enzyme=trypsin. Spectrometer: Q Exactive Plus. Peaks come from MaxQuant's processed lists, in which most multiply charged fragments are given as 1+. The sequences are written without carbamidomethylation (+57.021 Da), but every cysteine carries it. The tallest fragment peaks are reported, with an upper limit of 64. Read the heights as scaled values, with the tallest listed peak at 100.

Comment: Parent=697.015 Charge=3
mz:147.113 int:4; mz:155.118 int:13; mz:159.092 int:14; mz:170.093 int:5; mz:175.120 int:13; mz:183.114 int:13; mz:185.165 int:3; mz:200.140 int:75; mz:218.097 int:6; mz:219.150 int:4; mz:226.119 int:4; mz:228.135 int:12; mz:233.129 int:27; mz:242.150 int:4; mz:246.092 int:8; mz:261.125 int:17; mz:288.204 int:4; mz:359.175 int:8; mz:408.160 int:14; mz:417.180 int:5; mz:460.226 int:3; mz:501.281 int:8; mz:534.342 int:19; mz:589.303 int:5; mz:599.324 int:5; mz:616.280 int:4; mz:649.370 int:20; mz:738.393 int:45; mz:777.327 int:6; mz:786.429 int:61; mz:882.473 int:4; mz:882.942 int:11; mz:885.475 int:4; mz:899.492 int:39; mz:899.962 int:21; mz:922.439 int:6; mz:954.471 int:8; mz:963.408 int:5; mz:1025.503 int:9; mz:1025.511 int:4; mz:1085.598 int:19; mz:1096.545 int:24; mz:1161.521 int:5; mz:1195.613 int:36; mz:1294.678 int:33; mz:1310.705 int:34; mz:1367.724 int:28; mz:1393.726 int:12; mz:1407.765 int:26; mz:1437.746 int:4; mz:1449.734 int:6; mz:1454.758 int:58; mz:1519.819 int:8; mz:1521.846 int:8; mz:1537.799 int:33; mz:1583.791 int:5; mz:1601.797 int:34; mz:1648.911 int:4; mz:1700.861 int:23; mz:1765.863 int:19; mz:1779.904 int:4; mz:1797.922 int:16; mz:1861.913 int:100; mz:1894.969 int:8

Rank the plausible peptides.
NIPYM(+15.99)SGPQWLHDFVLR
Reliability: high, 99%
Runners-up: nothing close

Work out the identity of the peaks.
159.092 [imm(W)]; 175.120 [y1]; 200.140 [a2]; 226.119 [int(PQ)]; 228.135 [b2]; 233.129 [int(PY-CO)]; 261.125 [int(PY)]; 288.204 [y2]; 408.160 [int(PYM(+15.99))]; 534.342 [y4]; 649.370 [y5]; 786.429 [y6]; 1085.598 [y8]; 1310.705 [y10]; 1367.724 [y11]; 1454.758 [y12]; 1537.799 [y13-CH4SO]; 1583.791 [y13-H2O]; 1601.797 [y13]; 1700.861 [y14-CH4SO]; 1797.922 [y15-CH4SO]; 1861.913 [y15]

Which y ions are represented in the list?
y1, y2, y4, y5, y6, y8, y10, y11, y12, y13 and y15.

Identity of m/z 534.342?
Assignment for m/z 534.342: y4, i.e. the last 4 residues (FVLR), charge 1+.

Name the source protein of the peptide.
UDP-N-acetylmuramate--L-alanyl-gamma-D-glutamyl-meso-2,6-diaminoheptandioate ligase (mpl, A0A7H8U9Q1), residues 85 to 101.

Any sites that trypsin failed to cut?
Zero.